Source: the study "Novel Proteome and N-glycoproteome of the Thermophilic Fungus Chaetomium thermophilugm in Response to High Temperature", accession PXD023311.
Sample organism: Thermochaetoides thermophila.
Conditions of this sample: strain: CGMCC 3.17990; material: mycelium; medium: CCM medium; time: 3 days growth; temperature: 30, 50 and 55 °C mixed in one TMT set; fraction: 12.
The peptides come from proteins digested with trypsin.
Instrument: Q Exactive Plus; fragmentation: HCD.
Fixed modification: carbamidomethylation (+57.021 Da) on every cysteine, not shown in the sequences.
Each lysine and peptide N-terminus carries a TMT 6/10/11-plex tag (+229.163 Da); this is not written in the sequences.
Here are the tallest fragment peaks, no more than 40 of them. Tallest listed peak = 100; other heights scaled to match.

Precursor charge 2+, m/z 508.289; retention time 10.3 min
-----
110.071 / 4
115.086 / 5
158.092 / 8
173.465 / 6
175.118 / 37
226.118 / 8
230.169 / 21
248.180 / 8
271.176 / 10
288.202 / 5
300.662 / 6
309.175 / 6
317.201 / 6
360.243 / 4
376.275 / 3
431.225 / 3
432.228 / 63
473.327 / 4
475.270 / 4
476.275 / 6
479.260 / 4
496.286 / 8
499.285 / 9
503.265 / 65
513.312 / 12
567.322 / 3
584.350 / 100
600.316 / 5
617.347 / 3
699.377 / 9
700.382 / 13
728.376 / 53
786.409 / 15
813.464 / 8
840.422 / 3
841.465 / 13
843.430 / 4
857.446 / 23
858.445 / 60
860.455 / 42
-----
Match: SDAPQLR (prob. 99%)
Molecular formula: C40[13C]4H75N12[15N]O14; Theoretical neutral mass: 1014.5661 Da; Intensity explained: 69%; Bonds covered: 6 of 6; Protein match: non-specific serine/threonine protein kinase (CTHT_0045140, G0S9A6); Neutral mass: 1014.563 Da
Marked peaks:
-----
110.071 / 4 = ?
115.086 / 5 = ?
158.092 / 8 = y1-NH3
173.465 / 6 = ?
175.118 / 37 = y1
226.118 / 8 = internal PQ
230.169 / 21 = whole tag
248.180 / 8 = ?
271.176 / 10 = y2-NH3
288.202 / 5 = y2
300.662 / 6 = ?
309.175 / 6 = ?
317.201 / 6 = b1
360.243 / 4 = ?
376.275 / 3 = ?
431.225 / 3 = ?
432.228 / 63 = b2
473.327 / 4 = ?
475.270 / 4 = a3
476.275 / 6 = ?
479.260 / 4 = ?
496.286 / 8 = y4-NH3
499.285 / 9 = precursor-H2O²⁺
503.265 / 65 = b3
513.312 / 12 = y4
567.322 / 3 = y5-NH3
584.350 / 100 = y5
600.316 / 5 = b4
617.347 / 3 = ?
699.377 / 9 = y6
700.382 / 13 = a5
728.376 / 53 = b5
786.409 / 15 = ?
813.464 / 8 = a6
840.422 / 3 = ?
841.465 / 13 = b6
843.430 / 4 = ?
857.446 / 23 = ?
858.445 / 60 = ?
860.455 / 42 = ?
-----